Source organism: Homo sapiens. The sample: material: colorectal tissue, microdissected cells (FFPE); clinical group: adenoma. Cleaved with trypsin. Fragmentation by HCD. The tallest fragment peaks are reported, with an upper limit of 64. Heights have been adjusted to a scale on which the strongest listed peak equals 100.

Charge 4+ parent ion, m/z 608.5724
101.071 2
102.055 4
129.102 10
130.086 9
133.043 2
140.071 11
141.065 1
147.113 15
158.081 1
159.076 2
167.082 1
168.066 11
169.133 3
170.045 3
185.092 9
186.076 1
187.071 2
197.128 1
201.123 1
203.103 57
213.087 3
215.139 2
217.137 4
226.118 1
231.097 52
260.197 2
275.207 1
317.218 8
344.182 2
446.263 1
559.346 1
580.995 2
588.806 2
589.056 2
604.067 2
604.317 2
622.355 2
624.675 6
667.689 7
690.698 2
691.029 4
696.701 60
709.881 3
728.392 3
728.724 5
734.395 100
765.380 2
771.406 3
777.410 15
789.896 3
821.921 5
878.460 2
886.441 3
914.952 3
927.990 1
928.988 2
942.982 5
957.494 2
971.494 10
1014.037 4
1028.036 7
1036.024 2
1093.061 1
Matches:
1. TEISEMNRNISRLQAEIEGLK, probability 99%
Precursor error: +2.8 ppm; Explained intensity: 75%; Protein match: Keratin, type II cytoskeletal 8 (KRT8, P05787); Taxon: Homo sapiens
Peak labels:
mz,ion
147.113,y1+
260.197,y2+
317.218,y3+
446.263,y4+
559.346,y5+
622.355,y11++
580.995,y15+++
624.675,y16+++
667.689,y17+++
696.701,y18+++
734.395,y19+++
777.410,y20+++
231.097,b2+
344.182,b3+
129.102,y1-H2O+
130.086,y1-NH3+
927.990,y16-NH3++
1036.024,y18-NH3++
213.087,b2-H2O+
203.103,a2+
604.067,p-H2O++++
604.317,p-NH3++++
159.076,int(EG-CO)
187.071,int(EG)
201.123,int(IS)
101.071,imm Q
102.055,imm E